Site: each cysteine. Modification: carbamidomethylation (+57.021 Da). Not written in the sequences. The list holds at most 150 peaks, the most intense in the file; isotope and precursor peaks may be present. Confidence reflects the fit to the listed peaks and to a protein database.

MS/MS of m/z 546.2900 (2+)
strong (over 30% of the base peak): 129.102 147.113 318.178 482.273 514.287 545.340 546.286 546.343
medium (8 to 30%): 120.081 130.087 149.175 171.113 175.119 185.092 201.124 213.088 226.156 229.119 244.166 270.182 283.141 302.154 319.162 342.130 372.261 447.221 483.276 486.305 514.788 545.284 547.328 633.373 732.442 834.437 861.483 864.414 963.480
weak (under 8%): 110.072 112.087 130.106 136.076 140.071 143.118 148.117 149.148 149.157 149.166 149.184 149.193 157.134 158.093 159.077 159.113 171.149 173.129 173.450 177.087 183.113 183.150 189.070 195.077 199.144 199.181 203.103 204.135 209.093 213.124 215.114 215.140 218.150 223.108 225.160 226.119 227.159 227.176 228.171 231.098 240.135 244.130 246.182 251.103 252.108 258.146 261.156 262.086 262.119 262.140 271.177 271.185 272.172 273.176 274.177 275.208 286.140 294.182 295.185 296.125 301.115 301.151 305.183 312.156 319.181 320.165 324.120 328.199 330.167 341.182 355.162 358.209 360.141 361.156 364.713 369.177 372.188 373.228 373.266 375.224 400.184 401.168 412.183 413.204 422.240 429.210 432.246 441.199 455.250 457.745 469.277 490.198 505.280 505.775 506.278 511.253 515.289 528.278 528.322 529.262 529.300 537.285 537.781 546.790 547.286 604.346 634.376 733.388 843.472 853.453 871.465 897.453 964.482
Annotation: 120.08: Imm-F, 129.10: y1-H2O, 130.09: y1-NH3, 130.11: y1-H2O M+1, 147.11: y1, 148.12: y1 M+1, 203.10: a2, 213.09: b2-H2O, 231.10: b2, 275.21: y2, 342.13: b3-H2O, 358.21: y6-NH3++, 360.14: b3, 372.26: y3, 373.27: y3 M+1, 422.24: y7-H2O++, 441.20: b4-H2O, 469.28: y4-NH3, 486.31: y4, 537.29: p-H2O++, 537.78: p-H2O++ M+1, 633.37: y5, 634.38: y5 M+1, 732.44: y6, 843.47: y7-H2O, 861.48: y7
Top candidate: ETEVFNPKK
Chance of being right: 0.90
PTMs: none
Molecular formula: C49H78N12O16
Monoisotopic mass: 1090.5659 Da
Error: -0.4 ppm
Share of listed intensity explained: 21%
Order not shown by the fragments: E1-T2

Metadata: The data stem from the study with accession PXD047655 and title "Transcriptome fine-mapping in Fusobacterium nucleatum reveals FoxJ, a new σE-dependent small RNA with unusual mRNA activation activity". Organism: Fusobacterium nucleatum subsp. nucleatum ATCC 23726. Sample details: strain: ATCC 23726; material: cells; genome: NZ_CP028109.1. The digest was prepared with trypsin. Instrument = Orbitrap Fusion; fragmentation = HCD.